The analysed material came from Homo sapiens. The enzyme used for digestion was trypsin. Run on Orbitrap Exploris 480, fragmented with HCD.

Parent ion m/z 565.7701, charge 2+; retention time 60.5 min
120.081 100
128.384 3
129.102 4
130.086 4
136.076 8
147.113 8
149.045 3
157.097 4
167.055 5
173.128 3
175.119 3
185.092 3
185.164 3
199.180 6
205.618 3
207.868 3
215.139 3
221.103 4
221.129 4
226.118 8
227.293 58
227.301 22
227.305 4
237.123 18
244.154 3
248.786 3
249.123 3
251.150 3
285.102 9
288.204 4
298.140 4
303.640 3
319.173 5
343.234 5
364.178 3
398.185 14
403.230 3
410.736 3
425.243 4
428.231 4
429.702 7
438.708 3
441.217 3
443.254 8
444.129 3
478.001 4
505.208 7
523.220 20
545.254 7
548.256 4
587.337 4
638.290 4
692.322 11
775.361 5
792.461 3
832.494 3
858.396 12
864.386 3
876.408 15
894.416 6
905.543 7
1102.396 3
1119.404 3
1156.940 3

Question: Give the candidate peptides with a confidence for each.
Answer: M[Oxidation]HIFFTTFA (confidence 95%)

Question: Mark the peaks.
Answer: F immonium = 120.081 | y2 = 237.123 | b7-H2O = 876.408 | b3 = 398.185 | b5 = 692.322 | b2 = 285.102 | b4 = 545.254 | b7 = 894.416 | b6-H2O = 775.361 | b2-CH4SO = 221.103 | b7-H2O^2 = 438.708

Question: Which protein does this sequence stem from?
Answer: Fibulin-2 (FBLN2, P98095), residues 1175 to 1183.

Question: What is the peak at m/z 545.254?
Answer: m/z 545.254 is due to b4, that is, the first 4 residues (MHIF), charge 1+.

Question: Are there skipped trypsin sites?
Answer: None present.